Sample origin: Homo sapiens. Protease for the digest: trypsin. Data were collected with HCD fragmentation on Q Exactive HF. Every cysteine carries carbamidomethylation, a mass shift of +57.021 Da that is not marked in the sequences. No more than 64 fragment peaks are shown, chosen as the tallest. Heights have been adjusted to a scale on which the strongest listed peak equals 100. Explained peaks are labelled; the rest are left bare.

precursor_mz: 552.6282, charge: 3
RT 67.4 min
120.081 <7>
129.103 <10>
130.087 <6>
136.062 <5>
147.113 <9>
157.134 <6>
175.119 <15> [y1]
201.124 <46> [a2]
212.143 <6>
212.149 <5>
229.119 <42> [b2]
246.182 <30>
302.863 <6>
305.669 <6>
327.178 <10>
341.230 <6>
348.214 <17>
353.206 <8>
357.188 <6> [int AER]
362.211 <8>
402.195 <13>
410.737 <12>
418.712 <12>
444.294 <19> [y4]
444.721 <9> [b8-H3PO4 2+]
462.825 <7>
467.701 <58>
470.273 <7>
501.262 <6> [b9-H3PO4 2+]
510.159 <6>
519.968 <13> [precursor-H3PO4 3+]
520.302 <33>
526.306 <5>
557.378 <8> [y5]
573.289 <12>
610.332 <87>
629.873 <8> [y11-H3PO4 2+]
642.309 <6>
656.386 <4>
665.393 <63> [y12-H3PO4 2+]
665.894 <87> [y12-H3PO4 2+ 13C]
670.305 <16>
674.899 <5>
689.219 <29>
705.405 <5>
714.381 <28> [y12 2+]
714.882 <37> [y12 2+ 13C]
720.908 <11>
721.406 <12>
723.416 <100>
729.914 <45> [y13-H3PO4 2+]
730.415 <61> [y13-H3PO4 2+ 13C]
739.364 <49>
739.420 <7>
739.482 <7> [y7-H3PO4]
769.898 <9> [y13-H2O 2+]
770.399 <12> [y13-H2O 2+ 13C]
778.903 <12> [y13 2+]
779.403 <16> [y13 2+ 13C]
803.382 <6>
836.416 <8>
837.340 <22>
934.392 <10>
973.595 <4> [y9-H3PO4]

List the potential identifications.
VEAERPHS(ph)LIGVIR, probability 99%

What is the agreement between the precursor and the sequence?
Computed m/z 552.6258, giving +4.3 ppm error.